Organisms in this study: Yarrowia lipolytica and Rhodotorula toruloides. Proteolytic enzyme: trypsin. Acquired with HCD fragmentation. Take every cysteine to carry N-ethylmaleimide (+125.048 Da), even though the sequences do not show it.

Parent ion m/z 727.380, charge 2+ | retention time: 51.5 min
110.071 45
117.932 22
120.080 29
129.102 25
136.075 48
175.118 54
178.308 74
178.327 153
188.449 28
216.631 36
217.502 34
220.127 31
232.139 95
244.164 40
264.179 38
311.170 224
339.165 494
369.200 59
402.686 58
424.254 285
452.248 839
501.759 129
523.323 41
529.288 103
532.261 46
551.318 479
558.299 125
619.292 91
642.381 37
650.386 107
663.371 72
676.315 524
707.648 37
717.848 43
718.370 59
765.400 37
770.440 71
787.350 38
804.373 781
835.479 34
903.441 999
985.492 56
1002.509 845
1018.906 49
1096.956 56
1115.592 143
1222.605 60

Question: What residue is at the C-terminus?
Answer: That is arginine (R).

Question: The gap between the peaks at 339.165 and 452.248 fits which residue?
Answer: The step is 113.083; leucine or isoleucine (L/I) has residue mass 113.084 and matches it.

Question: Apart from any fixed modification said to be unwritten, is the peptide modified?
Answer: Modified: yes (cyclisation to pyroglutamate on the N-terminus).

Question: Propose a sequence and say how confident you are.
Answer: [Gln->pyro-Glu]-QNIIVVQGSYHGR
Probability: 99%
Other candidates: none found

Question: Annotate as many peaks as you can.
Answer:
* 110.07 = imm H
* 136.08 = imm Y
* 175.12 = y1+
* 232.14 = y2+
* 311.17 = a3+
* 339.17 = b3+
* 369.20 = y3+
* 402.69 = y7++
* 424.25 = a4+
* 452.25 = b4+
* 501.76 = y9++
* 523.32 = a5+
* 532.26 = y4+
* 551.32 = b5+
* 558.30 = y10++
* 619.29 = y5+
* 650.39 = b6+
* 676.32 = y6+
* 718.37 = prec-H2O++
* 787.35 = y7-NH3+
* 804.37 = y7+
* 903.44 = y8+
* 985.49 = y9-NH3+
* 1002.51 = y9+
* 1115.59 = y10+
* 1222.61 = b11+

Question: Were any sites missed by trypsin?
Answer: Missed sites: 0.

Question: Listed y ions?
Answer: y1, y2, y3, y4, y5, y6, y7, y8, y9 and y10.